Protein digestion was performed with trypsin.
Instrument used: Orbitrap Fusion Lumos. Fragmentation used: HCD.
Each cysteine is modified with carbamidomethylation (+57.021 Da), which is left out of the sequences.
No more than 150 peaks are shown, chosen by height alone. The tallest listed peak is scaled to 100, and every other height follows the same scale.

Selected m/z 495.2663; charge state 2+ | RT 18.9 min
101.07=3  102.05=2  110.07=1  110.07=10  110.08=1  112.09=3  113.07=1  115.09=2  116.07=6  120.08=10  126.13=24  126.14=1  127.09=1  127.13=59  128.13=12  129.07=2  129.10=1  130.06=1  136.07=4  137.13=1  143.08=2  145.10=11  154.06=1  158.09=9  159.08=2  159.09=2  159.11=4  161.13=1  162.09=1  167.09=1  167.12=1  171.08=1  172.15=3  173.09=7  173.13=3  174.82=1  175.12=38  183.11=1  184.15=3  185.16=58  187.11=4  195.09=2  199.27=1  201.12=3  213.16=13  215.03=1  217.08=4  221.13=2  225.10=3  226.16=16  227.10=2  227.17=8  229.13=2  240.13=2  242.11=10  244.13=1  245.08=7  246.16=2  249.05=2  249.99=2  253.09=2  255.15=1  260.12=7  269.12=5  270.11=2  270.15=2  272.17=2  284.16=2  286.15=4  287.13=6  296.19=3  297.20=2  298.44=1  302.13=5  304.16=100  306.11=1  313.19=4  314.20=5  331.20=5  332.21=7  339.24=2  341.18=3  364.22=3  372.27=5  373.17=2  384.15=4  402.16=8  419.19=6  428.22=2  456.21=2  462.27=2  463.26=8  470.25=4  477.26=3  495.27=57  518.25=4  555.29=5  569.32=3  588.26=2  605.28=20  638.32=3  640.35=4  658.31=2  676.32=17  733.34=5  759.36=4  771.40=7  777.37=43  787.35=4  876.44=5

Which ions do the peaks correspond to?
y1	175.12
y2	304.16
y3	419.19
y4	518.25
y5	605.28
y6	676.32
y7	777.37
y8	876.44
b2	213.16
y1-NH3	158.09
y2-H2O	286.15
y2-NH3	287.13
y3-NH3	402.16
y5-NH3	588.26
y7-H2O	759.36
b3-H2O	296.19
a2	185.16
int(TA-CO)	145.10
int(AS)	159.08
int(SV-CO)	159.11
int(TA)	173.09
int(VT-CO)	173.13
int(VT-H2O)	183.11
int(SV)	187.11
int(VT)	201.12
int(DE-CO)	217.08
int(TAS-H2O)	242.11
int(DE)	245.08
int(TAS)	260.12
int(SVD)	302.13
int(ASVD)	373.17
imm E	102.05
imm R-NH3	112.09

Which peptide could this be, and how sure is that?
LVTASVDER, 99%

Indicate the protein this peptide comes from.
Uracil phosphoribosyltransferase (upp, A0AA45L433), residues 177 to 185.

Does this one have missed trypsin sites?
None present.

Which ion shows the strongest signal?
The peak at m/z 304.16 belongs to y2, i.e. the last 2 residues (ER), charge 1+.